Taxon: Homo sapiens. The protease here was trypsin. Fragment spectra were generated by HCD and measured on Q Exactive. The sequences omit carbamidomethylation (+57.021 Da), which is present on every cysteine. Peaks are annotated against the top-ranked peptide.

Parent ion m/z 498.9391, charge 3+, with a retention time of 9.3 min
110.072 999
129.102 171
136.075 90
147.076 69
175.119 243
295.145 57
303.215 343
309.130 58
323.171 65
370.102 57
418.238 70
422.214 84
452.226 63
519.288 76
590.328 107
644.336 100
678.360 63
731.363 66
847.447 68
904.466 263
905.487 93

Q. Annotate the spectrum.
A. y(1) (175.119), y(2) (303.215), y(3) (418.238), y(5) (644.336), y(6) (731.363), b(4) (422.214), internal-GNH (309.130), H immonium (110.072)

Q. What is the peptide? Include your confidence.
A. IGNHITKSPEDKR, confident, 99%

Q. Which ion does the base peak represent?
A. Peak m/z 110.072 -> H immonium: the immonium ion of histidine.